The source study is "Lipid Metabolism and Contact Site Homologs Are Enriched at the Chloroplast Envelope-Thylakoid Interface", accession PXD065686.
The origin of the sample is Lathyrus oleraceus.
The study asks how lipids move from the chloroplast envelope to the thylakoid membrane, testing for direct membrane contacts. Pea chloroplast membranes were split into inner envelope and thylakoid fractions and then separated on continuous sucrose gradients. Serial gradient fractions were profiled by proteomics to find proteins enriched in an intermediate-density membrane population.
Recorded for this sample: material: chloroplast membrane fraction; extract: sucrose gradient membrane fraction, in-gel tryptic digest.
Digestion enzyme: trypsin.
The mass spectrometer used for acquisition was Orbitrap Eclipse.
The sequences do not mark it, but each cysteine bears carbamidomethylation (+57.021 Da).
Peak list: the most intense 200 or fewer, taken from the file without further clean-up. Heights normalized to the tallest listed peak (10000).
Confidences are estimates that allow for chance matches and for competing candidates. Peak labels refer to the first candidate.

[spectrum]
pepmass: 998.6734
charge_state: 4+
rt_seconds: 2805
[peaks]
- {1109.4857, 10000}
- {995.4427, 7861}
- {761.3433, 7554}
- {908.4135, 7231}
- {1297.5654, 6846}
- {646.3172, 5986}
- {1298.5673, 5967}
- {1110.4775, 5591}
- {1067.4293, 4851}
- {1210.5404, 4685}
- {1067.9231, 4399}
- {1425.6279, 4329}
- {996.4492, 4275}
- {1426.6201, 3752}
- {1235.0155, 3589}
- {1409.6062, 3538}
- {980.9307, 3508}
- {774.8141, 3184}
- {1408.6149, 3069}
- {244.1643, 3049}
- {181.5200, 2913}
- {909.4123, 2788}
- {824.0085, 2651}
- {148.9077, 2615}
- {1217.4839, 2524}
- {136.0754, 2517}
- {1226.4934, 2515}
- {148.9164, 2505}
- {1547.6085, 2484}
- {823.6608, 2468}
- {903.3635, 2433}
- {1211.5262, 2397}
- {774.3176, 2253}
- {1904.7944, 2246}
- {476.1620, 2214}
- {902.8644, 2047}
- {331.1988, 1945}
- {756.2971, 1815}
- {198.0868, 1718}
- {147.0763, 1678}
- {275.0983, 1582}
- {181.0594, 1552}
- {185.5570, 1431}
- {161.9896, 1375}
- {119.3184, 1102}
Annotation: 244.1643 [y2], 331.1988 [y3], 646.3172 [y6], 761.3433 [y7], 908.4135 [y8], 995.4427 [y9], 1109.4857 [y10], 1210.5404 [y11], 1297.5654 [y12], 1425.6279 [y13], 476.1620 [b5], 1547.6085 [b15], 774.3176 [b15^2], 902.8644 [b17^2], 1067.4293 [b20^2], 1408.6149 [y13-17], 147.0763 [a2], 136.0754 [immonium Y], 774.8141 [b15^2 isotope], 903.3635 [b17^2 isotope], 909.4123 [y8 isotope], 996.4492 [y9 isotope], 1067.9231 [b20^2 isotope], 1298.5673 [y12 isotope], 1409.6062 [y13-17 isotope], 1426.6201 [y13 isotope]
Putative peptide: SSGEDGGEDRNSDQLQESNQYNGVQSTNSFDSNNSPK
Estimated confidence: probable, 90%
Modifications: none
Formula: C157H239N51O72
Theoretical neutral mass: 3990.6608 Da
Protein's organism: Pisum sativum
Order not shown by the fragments: S1-D5, G6-L15, Q16-E17, S18-Q20, Y21-V24, S32-N34, P36-K37